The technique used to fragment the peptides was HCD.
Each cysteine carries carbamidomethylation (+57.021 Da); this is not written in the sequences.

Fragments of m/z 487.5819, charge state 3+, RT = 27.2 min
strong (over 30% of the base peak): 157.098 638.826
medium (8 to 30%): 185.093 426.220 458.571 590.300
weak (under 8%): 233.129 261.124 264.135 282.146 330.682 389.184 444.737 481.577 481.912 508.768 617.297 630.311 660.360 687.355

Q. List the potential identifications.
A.
* SPPYQLDSQ[Deamidated]GRLV, probability 0.90

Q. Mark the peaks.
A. 660.360 (y6), 330.682 (y6(2+)), 444.737 (y8(2+)), 508.768 (y9(2+)), 590.300 (y10(2+)), 638.826 (y11(2+)), 426.220 (y11(3+)), 687.355 (y12(2+)), 458.571 (y12(3+)), 185.093 (b2), 282.146 (b3), 630.311 (y11-NH3(2+)), 264.135 (b3-H2O), 157.098 (a2), 481.577 (parent-H2O(3+)), 481.912 (parent-NH3(3+))